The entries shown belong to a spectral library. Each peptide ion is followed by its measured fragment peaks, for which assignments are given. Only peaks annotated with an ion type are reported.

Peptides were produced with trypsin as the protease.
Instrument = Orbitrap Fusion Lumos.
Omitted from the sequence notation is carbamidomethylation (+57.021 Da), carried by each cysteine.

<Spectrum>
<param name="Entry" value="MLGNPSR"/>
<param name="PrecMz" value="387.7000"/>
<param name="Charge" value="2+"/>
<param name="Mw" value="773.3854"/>
<mz_values>104.053 158.092 175.119 217.137 245.128 285.154 342.176 359.203 456.218 473.245 513.247 530.267 643.351</mz_values>
<intensity_values>46 10 100 86 8 5 52 48 5 7 11 79 20</intensity_values>
<assignment>"imm. M" "y(1)-NH3+" "y(1)+" "a(2)+" "b(2)+" "internal LGN" "y(3)-NH3+" "y(3)+" "y(4)-NH3+" "y(4)+" "b(5)+" "y(5)+" "y(6)+"</assignment>
</Spectrum>
Confidence: 99%

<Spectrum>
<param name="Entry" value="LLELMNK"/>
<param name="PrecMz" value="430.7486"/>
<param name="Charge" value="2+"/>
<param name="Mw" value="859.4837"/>
<mz_values>104.053 129.102 130.086 147.113 199.180 215.139 225.123 227.175 243.133 244.129 246.090 261.155 356.165 356.218 374.176 375.169 392.195 505.279 616.307 634.322 747.405</mz_values>
<intensity_values>11 32 5 14 100 18 4 22 33 17 14 55 6 15 5 7 37 29 25 60 35</intensity_values>
<assignment>"imm. M" "y(1)-H2O+" "y(1)-NH3+" "y(1)+" "a(2)+" "internal LE-CO" "internal LE-H2O" "b(2)+" "internal LE" "y(2)-NH3+" "internal MN" "y(2)+" "internal ELM-H2O" "b(3)+" "internal ELM" "y(3)-NH3+" "y(3)+" "y(4)+" "y(5)-H2O+" "y(5)+" "y(6)+"</assignment>
</Spectrum>
Confidence: 99%